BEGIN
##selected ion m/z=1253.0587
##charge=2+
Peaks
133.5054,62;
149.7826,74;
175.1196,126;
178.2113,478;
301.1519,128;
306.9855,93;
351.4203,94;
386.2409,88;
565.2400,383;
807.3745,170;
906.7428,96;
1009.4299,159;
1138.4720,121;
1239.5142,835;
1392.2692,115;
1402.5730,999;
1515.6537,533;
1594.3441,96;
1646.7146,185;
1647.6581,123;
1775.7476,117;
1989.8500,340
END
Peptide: VSNISTEQMLYTESDLEGSMDR
Match confidence: 90%
PTMs: none; Molecular formula: C102H165N27O42S2; Calculated mass: 2504.1047 Da; Cleavages seen: 10 of 21; Observed mass: 2504.103 Da; Order not shown by the fragments: V1-N3, I4-Q8, S14-D15, L16-E17, G18-D21
Fragment assignments: {"y1": 175.12, "b3": 301.15, "y5": 565.24, "y7": 807.37, "y9": 1009.43, "y10": 1138.47, "y11": 1239.51, "y12": 1402.57, "y13": 1515.65, "y14": 1646.71}

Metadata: The study's record names Spodoptera frugiperda and Trichoplusia ni. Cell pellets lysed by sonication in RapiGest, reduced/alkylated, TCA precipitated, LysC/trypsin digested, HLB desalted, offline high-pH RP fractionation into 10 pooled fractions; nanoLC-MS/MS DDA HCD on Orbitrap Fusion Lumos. Sample details: strain: High Five; material: cells; extract: tryptic peptides, high pH reversed-phase prefractionated; method: MaxQuant Andromeda peak list, HCD FTMS. Proteolysis was carried out with trypsin. Note that fragments of known charge are reported as if singly charged.